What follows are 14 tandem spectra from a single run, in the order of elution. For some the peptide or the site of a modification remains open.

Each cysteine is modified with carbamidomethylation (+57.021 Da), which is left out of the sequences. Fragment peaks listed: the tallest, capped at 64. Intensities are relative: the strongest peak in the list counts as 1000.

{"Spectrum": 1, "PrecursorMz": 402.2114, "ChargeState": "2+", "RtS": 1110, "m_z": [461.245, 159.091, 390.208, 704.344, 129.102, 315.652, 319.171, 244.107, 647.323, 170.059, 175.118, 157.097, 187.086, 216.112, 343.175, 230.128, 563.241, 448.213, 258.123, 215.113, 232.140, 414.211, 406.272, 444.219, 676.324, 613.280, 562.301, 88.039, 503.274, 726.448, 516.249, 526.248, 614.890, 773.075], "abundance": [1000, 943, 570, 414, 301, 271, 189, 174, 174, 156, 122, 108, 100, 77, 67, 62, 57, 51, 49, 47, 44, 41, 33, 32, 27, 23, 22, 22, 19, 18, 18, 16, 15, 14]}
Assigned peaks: 175.12: y1 +R, 232.14: y2 +G, 319.17: y3 +S, 390.21: y4 +A, 461.25: y5 +A, 647.32: y6 +W, 704.34: y7 +G, 157.10: b2 +VG, 343.18: b3 +W, 414.21: b4 +A, 215.11: y2-NH3, 444.22: y5-NH3, 315.65: y6-NH3²⁺, 129.10: a2, 216.11: int(GW-CO), 230.13: int(WA-CO), 244.11: int(GW), 258.12: int(WA), 159.09: immonium W
Putative IDs:
* VGWAASGR (0.99)
Mods: none | Formula: C35H54N12O10 | Monoisotopic mass: 802.4086 Da

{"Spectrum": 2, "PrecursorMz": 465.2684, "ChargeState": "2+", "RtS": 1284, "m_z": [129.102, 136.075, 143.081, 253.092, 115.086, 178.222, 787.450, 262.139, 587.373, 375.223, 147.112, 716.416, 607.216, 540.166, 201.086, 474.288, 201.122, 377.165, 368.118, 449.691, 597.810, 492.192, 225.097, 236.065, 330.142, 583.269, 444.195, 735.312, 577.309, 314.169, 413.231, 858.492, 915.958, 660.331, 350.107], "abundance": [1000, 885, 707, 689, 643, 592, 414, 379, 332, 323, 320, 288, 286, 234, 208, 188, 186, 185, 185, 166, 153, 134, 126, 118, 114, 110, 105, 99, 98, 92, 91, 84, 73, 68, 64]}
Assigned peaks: 147.11: y1 +K, 375.22: y3 +VE, 474.29: y4 +V, 587.37: y5 +L, 716.42: y6 +E, 787.45: y7 +A, 858.49: y8 +A, 143.08: b2 +AA, 129.10: y1-H2O, 115.09: a2, 314.17: int(AEL)
Putative IDs:
* AAAELVVEK (0.99)
Mods: none | Formula: C41H72N10O14 | Monoisotopic mass: 928.5229 Da

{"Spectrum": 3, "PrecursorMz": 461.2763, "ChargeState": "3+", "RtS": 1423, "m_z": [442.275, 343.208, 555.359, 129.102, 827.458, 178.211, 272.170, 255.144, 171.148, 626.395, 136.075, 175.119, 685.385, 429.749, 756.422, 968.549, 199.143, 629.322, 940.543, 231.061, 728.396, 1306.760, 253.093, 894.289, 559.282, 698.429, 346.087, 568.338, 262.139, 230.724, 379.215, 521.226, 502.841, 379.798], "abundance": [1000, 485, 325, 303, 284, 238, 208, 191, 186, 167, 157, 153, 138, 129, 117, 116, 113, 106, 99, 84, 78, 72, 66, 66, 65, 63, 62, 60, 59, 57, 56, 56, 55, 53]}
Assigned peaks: 175.12: y1 +R, 272.17: y2 +P, 343.21: y3 +A, 442.28: y4 +V, 555.36: y5 +L, 626.40: y6 +A, 968.55: y10, 199.14: b2 +VV, 685.39: b7, 756.42: b8 +A, 827.46: b9 +A, 940.54: b10 +L, 255.14: y2-NH3, 171.15: a2
Putative IDs:
* VVSKAEAAALVAPR (0.99)
Mods: none | Formula: C61H108N18O18 | Monoisotopic mass: 1380.8089 Da

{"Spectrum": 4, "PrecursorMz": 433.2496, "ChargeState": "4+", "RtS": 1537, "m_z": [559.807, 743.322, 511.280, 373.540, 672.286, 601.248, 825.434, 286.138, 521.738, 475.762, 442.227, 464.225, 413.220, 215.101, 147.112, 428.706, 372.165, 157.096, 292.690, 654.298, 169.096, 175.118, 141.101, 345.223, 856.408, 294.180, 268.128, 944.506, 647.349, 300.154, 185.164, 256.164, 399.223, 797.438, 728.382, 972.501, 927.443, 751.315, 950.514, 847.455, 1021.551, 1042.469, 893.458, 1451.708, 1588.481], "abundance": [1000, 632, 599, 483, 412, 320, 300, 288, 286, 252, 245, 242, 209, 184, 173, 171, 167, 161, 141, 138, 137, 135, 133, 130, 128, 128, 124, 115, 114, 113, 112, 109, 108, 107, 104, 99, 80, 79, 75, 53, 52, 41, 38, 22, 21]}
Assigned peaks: 147.11: y1 +K, 294.18: y2 +F, 647.35: y6, 950.51: y8 +FR, 475.76: y8²⁺, 1021.55: y9 +A, 511.28: y9²⁺, 559.81: y10²⁺ +P, 373.54: y10³⁺, 268.13: int(PTS-H2O), 286.14: int(PTS)
Putative IDs:
* VKPTSVPAFRPGAQFK (0.90)
Mods: none | Formula: C81H128N22O20 | Monoisotopic mass: 1728.9675 Da
Probable second peptide in the scan: GVVDALAAHCER, charge 3, m/z 433.22; its peaks: 157.10: b2, 175.12: y1, 256.16: b3, 442.23: b5, 601.25: y4, 672.29: y5, 743.32: y6, 856.41: y7, 927.44: y8, 1042.47: y9

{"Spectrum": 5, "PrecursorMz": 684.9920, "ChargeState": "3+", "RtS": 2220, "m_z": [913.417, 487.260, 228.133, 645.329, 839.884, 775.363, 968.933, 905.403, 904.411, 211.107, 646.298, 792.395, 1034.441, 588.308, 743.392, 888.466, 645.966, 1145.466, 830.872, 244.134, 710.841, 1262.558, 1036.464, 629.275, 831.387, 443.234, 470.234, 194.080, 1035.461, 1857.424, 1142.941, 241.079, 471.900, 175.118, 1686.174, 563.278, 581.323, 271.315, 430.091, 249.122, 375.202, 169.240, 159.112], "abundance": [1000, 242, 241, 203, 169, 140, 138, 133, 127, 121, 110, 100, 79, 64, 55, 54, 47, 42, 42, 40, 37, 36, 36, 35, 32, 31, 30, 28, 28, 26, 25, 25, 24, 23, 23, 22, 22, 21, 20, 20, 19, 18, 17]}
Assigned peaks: 175.12: y1 +R, 487.26: y4 +PQS, 244.13: y4²⁺, 588.31: y5 +T, 645.33: y6 +G, 792.40: y7 +F, 1036.46: y9 +DE, 710.84: y12²⁺ +RVE, 775.36: y13²⁺ +E, 839.88: y14²⁺ +E, 913.42: y15²⁺ +F, 228.13: b2 +VQ, 375.20: b3 +F, 470.23: y4-NH3, 904.41: y8-NH3, 830.87: y14-H2O²⁺, 968.93: y16-NH3²⁺, 211.11: b2-NH3
Putative IDs:
* VQFEERVEDEFGTPQSR (0.99)
Mods: none | Formula: C88H133N25O32 | Monoisotopic mass: 2051.9548 Da

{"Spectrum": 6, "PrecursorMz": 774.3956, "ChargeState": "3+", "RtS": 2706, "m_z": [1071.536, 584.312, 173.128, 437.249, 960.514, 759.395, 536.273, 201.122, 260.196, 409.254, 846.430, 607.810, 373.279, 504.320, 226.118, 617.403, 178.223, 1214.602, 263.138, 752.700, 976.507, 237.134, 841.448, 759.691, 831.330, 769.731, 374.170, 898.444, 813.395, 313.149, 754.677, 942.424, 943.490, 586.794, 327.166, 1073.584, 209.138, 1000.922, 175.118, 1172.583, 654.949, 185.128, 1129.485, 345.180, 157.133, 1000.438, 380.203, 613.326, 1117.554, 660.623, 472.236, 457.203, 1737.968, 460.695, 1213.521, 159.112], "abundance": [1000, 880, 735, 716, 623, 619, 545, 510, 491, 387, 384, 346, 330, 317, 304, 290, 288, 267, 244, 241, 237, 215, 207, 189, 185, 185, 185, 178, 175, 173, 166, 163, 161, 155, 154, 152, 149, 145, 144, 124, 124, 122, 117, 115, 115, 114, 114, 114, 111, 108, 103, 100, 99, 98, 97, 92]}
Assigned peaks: 175.12: y1 +R, 759.40: y7, 380.20: y7²⁺, 846.43: y8 +S, 1071.54: y10 +PQ, 536.27: y10²⁺, 1172.58: y11 +T, 586.79: y11²⁺, 185.13: b2 +IA, 157.13: a2, 313.15: int(PQS), 327.17: int(TPQ)
Putative IDs:
* IASSVAEATATFTPQSPTASIDR (0.90)
Mods: none | Formula: C99H161N27O37 | Monoisotopic mass: 2320.1547 Da

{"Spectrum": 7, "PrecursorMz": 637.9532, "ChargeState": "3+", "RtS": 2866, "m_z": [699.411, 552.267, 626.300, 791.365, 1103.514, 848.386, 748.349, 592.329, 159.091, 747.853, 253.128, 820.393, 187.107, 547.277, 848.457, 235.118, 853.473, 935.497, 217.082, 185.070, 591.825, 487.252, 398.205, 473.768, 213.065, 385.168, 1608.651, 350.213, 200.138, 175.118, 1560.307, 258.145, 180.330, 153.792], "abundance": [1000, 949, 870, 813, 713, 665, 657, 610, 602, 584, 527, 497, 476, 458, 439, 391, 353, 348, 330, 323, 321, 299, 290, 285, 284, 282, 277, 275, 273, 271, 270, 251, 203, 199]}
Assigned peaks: 175.12: y1 +R, 626.30: y10²⁺, 747.85: y12²⁺ +GW, 791.37: y13²⁺ +S, 848.39: y14²⁺ +N, 217.08: b2 +TD, 159.09: immonium W, 748.35: y12²⁺ iso1
Putative IDs:
* TDNSGWGDEFERLTER (0.90)
Mods: none | Formula: C80H118N24O31 | Monoisotopic mass: 1910.8395 Da

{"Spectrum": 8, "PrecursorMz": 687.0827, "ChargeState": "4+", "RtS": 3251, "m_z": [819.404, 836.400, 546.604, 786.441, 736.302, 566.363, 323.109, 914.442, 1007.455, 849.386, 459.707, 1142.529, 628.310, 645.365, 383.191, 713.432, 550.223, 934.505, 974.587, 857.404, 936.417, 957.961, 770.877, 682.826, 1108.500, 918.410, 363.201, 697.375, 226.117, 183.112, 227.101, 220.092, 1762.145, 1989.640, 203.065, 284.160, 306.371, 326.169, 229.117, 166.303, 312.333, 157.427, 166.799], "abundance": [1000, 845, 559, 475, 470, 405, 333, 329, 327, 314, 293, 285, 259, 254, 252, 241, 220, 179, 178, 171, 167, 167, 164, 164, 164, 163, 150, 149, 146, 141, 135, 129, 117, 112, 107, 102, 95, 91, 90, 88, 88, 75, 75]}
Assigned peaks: 697.38: y7, 857.40: y8 +C, 1142.53: y11 +ADV, 628.31: y12²⁺ +I, 770.88: y15²⁺ +GLD, 819.40: y16²⁺ +P, 546.60: y16³⁺, 550.22: b4, 736.30: b5 +W, 849.39: b6 +L, 936.42: b7 +S, 1007.46: b8 +A, 1108.50: b9 +T, 918.41: b7-H2O, 459.71: b7-H2O²⁺, 682.83: precursor-NH3⁴⁺, 229.12: int(LD), 383.19: int(PGLD)
Putative IDs:
* RYDDWLSATPGLDIADVCHTAGVGR (0.90)
Mods: only the fixed ones | Formula: C118H181N35O39S | Monoisotopic mass: 2744.2977 Da

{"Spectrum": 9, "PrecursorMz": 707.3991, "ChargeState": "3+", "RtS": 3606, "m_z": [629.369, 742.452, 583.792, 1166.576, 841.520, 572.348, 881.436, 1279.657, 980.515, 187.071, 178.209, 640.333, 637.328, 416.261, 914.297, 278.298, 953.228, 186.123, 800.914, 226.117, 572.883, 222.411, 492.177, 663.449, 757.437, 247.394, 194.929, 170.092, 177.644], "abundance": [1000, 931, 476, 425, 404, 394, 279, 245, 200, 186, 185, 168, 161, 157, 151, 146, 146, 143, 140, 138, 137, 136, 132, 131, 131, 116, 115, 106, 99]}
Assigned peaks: 416.26: y4, 572.35: y6 +GV, 629.37: y7 +G, 742.45: y8 +I, 841.52: y9 +V, 881.44: b9, 980.52: b10 +V, 1166.58: b12 +GE, 583.79: b12²⁺, 1279.66: b13 +L, 640.33: b13²⁺, 187.07: int(GE)
Putative IDs:
* DGRPVAVGEVGELVIGGVGLAR (0.90)
Mods: none | Formula: C92H158N28O29 | Monoisotopic mass: 2119.1750 Da

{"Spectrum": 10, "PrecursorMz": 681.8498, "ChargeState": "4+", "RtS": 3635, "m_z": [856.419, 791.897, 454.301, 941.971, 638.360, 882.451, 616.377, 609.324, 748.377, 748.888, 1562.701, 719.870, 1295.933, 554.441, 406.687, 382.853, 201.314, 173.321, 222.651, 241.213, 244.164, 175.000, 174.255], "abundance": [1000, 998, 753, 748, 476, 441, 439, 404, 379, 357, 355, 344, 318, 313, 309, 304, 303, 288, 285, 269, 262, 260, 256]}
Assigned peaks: 244.16: y2 +PK, 616.38: y5 +PFK, 719.87: y12²⁺, 748.38: y13²⁺ +G, 791.90: y14²⁺ +S, 856.42: y15²⁺ +E, 882.45: b9-H2O
Putative IDs:
* TDTVDVVLGLESGADDYVMKPFKPK (0.90)
Mods: none | Formula: C122H194N28O40S | Monoisotopic mass: 2723.3728 Da

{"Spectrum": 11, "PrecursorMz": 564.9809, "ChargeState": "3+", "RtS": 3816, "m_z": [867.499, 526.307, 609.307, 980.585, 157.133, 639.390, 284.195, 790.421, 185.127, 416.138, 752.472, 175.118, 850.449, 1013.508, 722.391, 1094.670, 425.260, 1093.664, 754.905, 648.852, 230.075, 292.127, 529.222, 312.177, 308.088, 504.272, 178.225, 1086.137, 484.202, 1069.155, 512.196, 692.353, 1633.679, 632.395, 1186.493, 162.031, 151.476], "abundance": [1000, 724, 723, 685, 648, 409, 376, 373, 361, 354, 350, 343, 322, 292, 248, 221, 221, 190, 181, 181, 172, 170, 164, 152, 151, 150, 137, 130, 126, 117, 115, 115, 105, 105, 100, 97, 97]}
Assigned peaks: 175.12: y1 +R, 312.18: y2 +H, 425.26: y3 +L, 526.31: y4 +T, 639.39: y5 +L, 752.47: y6 +L, 867.50: y7 +D, 980.59: y8 +L, 1093.66: y9 +L, 754.91: y13²⁺, 790.42: y14²⁺ +A, 185.13: b2 +IA, 529.22: b5 +NDD, 512.20: b5-NH3, 157.13: a2, 230.08: int(ND), 416.14: int(ANDD), 1094.67: y9 iso1
Putative IDs:
* IANDDALLDLLTLHR (0.99)
Mods: none | Formula: C74H125N21O24 | Monoisotopic mass: 1691.9206 Da

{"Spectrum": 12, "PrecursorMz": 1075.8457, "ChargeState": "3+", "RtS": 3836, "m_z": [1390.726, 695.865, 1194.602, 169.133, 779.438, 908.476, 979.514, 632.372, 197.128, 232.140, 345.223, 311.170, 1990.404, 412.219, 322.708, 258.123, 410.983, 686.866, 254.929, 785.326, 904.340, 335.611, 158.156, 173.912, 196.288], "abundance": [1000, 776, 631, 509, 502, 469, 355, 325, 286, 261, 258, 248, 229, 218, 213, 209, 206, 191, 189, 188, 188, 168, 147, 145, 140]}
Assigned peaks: 232.14: y2 +GR, 345.22: y3 +L, 632.37: y6 +TSV, 779.44: y7 +F, 908.48: y8 +E, 979.51: y9 +A, 1194.60: y11 +TN, 1390.73: y13 +PV, 695.87: y13²⁺, 686.87: y13-H2O²⁺, 169.13: int(PV-CO), 197.13: int(PV), 311.17: int(PVN), 412.22: int(PVTN)
Putative IDs:
* FTMDNDTMSGPVNVTGPAPVTNAEFTSVLGR (0.90)
Mods: none | Formula: C138H217N37O48S2 | Monoisotopic mass: 3224.5118 Da

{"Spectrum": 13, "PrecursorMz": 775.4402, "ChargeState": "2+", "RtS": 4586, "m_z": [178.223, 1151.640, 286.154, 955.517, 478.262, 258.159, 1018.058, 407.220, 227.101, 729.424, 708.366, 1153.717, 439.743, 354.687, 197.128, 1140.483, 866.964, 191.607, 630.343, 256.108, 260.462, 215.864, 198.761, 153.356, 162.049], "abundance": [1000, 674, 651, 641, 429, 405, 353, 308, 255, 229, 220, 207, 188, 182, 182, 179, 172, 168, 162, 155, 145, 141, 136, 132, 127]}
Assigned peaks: 729.42: y7, 955.52: y9 +PE, 478.26: y9²⁺, 1151.64: y11 +PV, 286.15: b2 +WV, 258.16: a2, 197.13: int(PV), 227.10: int(PE)
Putative IDs:
* WVLPVPEALADLAR (0.90)
Mods: none | Formula: C73H116N18O19 | Monoisotopic mass: 1548.8664 Da

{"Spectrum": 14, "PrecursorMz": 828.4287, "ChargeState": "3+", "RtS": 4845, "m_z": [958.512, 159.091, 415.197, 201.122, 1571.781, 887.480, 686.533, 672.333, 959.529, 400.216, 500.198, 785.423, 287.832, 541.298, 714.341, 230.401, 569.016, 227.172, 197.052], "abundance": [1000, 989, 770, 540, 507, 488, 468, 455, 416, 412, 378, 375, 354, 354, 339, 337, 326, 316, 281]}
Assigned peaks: 887.48: y8, 958.51: y9 +A, 415.20: b3 +DLW, 672.33: b6 +VTG, 785.42: b7 +L, 201.12: a2, 400.22: int(TGLQ), 500.20: int(PDTDA), 159.09: immonium W
Putative IDs:
* DLWVTGLQPDTDAIADQLVADVK (0.60)

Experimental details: Organism(s): Mycolicibacterium smegmatis. Proteolysis was carried out with trypsin. Which instrument and fragmentation? Orbitrap Fusion Lumos and HCD.